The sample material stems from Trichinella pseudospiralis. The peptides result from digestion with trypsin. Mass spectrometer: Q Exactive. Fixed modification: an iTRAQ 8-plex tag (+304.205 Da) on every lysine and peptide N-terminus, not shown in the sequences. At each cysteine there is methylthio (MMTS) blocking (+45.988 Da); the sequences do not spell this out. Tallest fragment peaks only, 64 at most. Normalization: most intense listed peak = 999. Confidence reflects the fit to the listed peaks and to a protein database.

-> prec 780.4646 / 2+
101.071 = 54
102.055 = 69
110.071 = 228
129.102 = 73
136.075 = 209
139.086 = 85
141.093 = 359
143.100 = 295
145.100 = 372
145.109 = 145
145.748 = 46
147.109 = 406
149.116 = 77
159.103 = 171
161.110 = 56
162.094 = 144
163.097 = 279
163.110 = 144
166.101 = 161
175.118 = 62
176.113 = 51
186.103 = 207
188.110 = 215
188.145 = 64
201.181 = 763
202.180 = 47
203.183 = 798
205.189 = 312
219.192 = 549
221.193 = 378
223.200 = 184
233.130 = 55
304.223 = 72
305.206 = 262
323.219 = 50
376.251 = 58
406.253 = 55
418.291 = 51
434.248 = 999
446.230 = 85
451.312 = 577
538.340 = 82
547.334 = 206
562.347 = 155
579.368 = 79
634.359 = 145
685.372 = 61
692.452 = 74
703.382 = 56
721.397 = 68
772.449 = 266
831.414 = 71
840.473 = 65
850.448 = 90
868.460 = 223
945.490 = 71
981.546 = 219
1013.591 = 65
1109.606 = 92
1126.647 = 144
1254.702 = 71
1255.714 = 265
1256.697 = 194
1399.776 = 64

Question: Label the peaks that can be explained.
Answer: y1 at 451.312, y2 at 579.368, y3 at 692.452, y6 at 1013.591, y7 at 1126.647, b1 at 434.248, b2 at 547.334, b3 at 634.359, b4 at 721.397, b5 at 868.460, b6 at 981.546, b7 at 1109.606, y2-NH3 at 562.347, b4-H2O at 703.382, b5-H2O at 850.448, a1 at 406.253, a5 at 840.473, E immonium at 102.055

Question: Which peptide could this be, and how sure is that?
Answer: ELSSFIQK
Match confidence: 99%

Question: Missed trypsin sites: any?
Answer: Zero.